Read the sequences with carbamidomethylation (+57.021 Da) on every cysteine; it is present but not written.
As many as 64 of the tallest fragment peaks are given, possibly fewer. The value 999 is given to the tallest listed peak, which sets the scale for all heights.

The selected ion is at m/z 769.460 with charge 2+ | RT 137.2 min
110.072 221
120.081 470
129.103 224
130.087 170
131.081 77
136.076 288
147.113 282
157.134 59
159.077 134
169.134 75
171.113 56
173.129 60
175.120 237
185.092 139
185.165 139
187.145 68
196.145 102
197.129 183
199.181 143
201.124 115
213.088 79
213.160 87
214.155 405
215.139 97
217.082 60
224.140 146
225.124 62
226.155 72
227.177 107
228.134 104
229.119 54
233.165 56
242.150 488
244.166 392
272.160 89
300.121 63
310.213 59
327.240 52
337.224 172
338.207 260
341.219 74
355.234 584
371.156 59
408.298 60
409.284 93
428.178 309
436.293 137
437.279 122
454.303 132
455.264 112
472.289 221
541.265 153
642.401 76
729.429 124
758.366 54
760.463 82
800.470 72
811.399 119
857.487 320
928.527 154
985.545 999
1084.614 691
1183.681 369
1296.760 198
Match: QLLVVGAGASGLPSIR, 99%
Mods: none
Bonds covered: 11 of 15
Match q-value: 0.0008
Neutral mass: 1536.905 Da
Stretches of unproven order: Q1-L2, G11-L12, P13-I15
Explained peaks:
* 131.081 = internal-AS-CO
* 159.077 = internal-AS
* 171.113 = internal-GL
* 173.129 = internal-SI-CO
* 175.120 = y1
* 185.092 = internal-PS
* 185.165 = internal-LV-CO
* 199.181 = internal-LL-CO
* 201.124 = internal-SI
* 213.160 = internal-LV
* 214.155 = a2
* 224.140 = b2-H2O
* 225.124 = b2-NH3
* 227.177 = internal-LL
* 228.134 = internal-VGA
* 242.150 = b2
* 327.240 = a3
* 337.224 = b3-H2O
* 338.207 = b3-NH3
* 355.234 = b3
* 436.293 = b4-H2O
* 437.279 = b4-NH3
* 454.303 = b4
* 455.264 = y4-NH3
* 472.289 = y4
* 642.401 = y6
* 729.429 = y7
* 760.463 = precursor-H2O++
* 800.470 = y8
* 857.487 = y9
* 928.527 = y10
* 985.545 = y11
* 1084.614 = y12
* 1183.681 = y13
* 1296.760 = y14

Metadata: The study covers Caenorhabditis elegans and Homo sapiens. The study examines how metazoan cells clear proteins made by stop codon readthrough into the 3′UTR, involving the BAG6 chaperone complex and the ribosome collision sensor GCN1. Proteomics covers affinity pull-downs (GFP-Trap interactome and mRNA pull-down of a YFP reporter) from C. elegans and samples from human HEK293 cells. The protease here was trypsin. Note that the data were acquired on Q Exactive HF with HCD fragmentation.